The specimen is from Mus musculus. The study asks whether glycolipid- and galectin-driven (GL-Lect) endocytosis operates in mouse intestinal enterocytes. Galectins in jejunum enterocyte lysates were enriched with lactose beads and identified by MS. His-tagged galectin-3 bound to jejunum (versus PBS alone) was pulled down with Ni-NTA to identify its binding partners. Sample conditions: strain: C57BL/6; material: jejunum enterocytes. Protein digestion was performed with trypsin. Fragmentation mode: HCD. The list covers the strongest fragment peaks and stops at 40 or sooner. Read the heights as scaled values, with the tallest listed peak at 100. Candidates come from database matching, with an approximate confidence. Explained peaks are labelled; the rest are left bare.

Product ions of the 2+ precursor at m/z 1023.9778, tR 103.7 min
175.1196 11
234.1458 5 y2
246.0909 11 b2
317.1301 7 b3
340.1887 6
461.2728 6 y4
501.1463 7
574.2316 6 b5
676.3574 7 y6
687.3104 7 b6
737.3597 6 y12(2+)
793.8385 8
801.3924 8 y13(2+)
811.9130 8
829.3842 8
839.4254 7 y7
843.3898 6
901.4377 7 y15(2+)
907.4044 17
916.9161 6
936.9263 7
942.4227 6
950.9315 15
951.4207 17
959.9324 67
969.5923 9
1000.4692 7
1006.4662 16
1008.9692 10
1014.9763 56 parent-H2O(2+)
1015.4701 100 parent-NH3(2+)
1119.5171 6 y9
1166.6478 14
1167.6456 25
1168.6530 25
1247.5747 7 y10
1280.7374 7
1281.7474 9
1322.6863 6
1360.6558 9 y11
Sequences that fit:
- NMAEQIIQEIYSQVQSK, carrying a calcium ion in place of two protons (+37.947 Da) at an undetermined site (confidence 90%)
Neutral mass: 2045.941 Da